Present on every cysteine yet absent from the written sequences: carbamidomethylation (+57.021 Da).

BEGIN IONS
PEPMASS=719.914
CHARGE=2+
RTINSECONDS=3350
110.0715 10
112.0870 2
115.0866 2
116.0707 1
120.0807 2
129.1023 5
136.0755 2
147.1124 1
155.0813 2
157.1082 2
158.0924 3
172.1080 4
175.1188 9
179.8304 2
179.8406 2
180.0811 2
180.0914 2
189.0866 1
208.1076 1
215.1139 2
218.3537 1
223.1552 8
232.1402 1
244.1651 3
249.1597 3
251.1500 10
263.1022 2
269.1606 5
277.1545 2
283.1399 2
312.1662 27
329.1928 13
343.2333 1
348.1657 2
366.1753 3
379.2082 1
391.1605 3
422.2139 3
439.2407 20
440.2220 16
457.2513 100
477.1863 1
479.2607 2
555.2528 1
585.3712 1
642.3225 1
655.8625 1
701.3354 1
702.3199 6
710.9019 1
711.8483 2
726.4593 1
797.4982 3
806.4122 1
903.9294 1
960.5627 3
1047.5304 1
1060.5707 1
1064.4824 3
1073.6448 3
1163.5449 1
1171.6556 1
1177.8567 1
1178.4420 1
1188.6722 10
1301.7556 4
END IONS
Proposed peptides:
#1 HLDLYANIRPVK - 99%
Modifications: none; Molecular formula: C66H107N19O17; Monoisotopic mass: 1437.8092 Da; Matched intensity: 22%; Bonds covered: 8 of 11; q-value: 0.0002; Species: Phaffia rhodozyma; Precursor neutral mass: 1437.813 Da
Fragment ions:
110.0715  imm(H)
112.0870  imm(R-NH3)
129.1023  y1-H2O
136.0755  imm(Y)
147.1124  y1
223.1552  a2
251.1500  b2
343.2333  y3
348.1657  b3-H2O
366.1753  b3
479.2607  b4
642.3225  b5
710.9019  prec-H2O++
726.4593  y6
797.4982  y7
960.5627  y8
1073.6448  y9
1171.6556  y10-NH3
1188.6722  y10
1301.7556  y11

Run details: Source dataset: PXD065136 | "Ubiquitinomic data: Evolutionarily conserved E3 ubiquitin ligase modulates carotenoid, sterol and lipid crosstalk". Source organism: Phaffia rhodozyma. The sample: strain: CBS 6938; material: cells; time: 12 h culture; extract: K-ε-GG ubiquitin remnant peptide enrichment. Digestion of the proteins employed trypsin. The peptide ions were fragmented by HCD; the mass spectrometer was Q Exactive HF-X.